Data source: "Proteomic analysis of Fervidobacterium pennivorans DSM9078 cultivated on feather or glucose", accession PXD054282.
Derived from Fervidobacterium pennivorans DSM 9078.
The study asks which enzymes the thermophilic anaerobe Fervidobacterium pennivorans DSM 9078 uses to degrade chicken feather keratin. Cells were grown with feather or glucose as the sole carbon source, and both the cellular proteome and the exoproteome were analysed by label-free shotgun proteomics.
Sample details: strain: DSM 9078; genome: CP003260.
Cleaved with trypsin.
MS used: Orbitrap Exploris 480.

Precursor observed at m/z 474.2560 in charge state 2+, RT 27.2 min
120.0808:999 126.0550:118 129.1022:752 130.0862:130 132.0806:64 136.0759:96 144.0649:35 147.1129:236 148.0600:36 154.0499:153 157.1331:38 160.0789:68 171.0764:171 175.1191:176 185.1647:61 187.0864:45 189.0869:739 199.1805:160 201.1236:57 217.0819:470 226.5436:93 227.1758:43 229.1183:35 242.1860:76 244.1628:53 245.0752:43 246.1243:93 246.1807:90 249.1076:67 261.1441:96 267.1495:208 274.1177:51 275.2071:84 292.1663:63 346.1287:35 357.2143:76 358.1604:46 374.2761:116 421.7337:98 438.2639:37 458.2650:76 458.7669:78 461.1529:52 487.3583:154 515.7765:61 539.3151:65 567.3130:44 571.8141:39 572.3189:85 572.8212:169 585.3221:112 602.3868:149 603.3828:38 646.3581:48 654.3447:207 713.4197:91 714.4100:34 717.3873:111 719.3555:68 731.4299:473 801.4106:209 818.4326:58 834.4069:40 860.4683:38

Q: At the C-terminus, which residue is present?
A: It is lysine (K).

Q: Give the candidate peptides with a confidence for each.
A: SEEDIKVK
Probability: 0.99

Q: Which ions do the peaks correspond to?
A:
129.1022  y1-H2O
189.0869  a2
731.4299  y6
217.0819  b2
147.1129  y1
801.4106  b7
487.3583  y4
602.3868  y5
130.0862  y1-NH3
374.2761  y3
421.7337  y7-H2O++
713.4197  y6-H2O
246.1807  y2
357.2143  y6-H2O++
461.1529  b4
358.1604  internal-EDI
860.4683  y7
346.1287  b3
714.4100  y6-NH3

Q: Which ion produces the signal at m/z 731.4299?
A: The peak at m/z 731.4299 belongs to y6, i.e. the last 6 residues (EDIKVK), charge 1+.